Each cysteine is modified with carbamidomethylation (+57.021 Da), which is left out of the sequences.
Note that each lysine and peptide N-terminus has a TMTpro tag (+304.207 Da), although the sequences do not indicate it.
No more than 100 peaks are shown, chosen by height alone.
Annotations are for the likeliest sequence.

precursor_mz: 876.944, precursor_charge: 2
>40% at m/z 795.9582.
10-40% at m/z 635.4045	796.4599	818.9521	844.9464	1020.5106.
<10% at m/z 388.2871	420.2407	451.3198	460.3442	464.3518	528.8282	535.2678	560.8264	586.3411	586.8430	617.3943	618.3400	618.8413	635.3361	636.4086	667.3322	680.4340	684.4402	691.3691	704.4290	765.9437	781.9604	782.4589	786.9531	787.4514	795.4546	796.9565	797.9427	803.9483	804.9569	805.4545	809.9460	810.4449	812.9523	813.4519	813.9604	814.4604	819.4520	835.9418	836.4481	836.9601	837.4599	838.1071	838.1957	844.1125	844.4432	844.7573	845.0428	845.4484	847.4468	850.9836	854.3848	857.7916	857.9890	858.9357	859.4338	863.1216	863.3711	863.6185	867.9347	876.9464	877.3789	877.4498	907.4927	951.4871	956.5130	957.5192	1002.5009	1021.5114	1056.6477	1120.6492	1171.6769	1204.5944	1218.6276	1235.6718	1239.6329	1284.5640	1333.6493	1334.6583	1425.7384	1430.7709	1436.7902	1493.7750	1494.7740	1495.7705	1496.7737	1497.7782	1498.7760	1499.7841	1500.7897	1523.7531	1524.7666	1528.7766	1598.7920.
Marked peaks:
ion	m/z
y(1)	451.3198
y(3)	635.4045
y(7)	1218.6276
y(8)	1333.6493
y(8)++	667.3322
b(1)	420.2407
b(2)	535.2678
b(3)	691.3691
b(5)	951.4871
y(3)-H2O	617.3943
y(4)-H3PO4	704.4290
y(7)-H3PO4	1120.6492
y(7)-H3PO4++	560.8264
y(8)-H3PO4	1235.6718
y(8)-H3PO4++	618.3400
b(6)-H3PO4	1020.5106
b(8)-H3PO4	1204.5944
b(8)-H2O	1284.5640
precursor-CH4SO++	844.9464
precursor-H2O++	867.9347
precursor++	876.9464
y(8)-H3PO4++ isotope	618.8413
y(3) isotope	636.4086
precursor-CH4SO++ isotope	845.4484
precursor++ isotope	877.4498
b(6)-H3PO4 isotope	1021.5114
y(8) isotope	1334.6583
Assignment: DDRM[+15.9949]IS[+79.9663]PSK
Probability correct: 99%
Not ruled out: none
Modifications: oxidation on M4 and phosphorylation on S6
Calculated monoisotopic mass: 1751.8774 Da
Cleavages seen: 6 of 8
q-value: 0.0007
Protein match: Uncharacterized protein (PF3D7_0704300, A0A143ZVW7)
Organism: Plasmodium falciparum
Neutral mass: 1751.873 Da

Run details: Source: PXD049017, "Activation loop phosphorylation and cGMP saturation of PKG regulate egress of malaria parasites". The sample derives from Plasmodium falciparum 3D7. The study examines how stimulation loop phosphorylation (T695) and cGMP binding regulate the Plasmodium falciparum cGMP-dependent protein kinase PKG during egress. Schizonts from a PKG-GFP control line and rapamycin-treated T695A and T695E mutant lines were synchronised with compound 2, released for 15 minutes, and profiled by TMTpro 18-plex phosphoproteomics. All conditions are mixed in each run. Sample conditions: strain: 3D7; material: schizonts; treatment: compound 2 for 2 h then washout for 15 min; extract: phosphopeptides (SMOAC TiO2 and Fe-NTA), high pH reversed-phase fraction; tmt mix: PKG-GFP control, pkg T695A and pkg T695E lines (rapamycin treated), 3 biological x 2 technical replicates; fraction: 4. Enzymatic digestion was performed using trypsin. Acquisition details: instrument Orbitrap Eclipse, fragmentation CID.